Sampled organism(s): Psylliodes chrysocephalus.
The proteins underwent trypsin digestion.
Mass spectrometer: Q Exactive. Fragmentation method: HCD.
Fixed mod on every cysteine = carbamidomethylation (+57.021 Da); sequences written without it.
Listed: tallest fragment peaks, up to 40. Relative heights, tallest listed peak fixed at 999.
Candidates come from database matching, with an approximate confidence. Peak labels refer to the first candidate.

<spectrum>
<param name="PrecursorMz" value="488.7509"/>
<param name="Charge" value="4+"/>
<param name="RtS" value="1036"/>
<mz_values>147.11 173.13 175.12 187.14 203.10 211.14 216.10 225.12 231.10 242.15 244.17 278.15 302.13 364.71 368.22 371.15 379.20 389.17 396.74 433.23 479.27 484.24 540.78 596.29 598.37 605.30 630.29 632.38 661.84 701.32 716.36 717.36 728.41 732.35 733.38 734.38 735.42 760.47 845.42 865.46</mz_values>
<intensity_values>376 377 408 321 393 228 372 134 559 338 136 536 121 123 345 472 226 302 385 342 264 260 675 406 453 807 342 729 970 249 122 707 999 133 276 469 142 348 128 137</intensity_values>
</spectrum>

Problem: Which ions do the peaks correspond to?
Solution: 175.12: y(1) +R, 728.41: y(6), 364.71: y(6)^2, 865.46: y(7) +H, 433.23: y(7)^2, 540.78: y(9)^2 +SQ, 605.30: y(10)^2 +E, 661.84: y(11)^2 +L, 231.10: b(2) +TE, 302.13: b(3) +A, 389.17: b(4) +S, 596.29: y(10)-H2O^2, 717.36: y(12)-NH3^2, 371.15: b(4)-H2O, 203.10: a(2), 484.24: precursor-H2O^4, 216.10: int. SQ, 242.15: int. IQ

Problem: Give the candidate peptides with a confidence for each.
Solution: TEASIQLESQHPEAQKR
Confidence: confident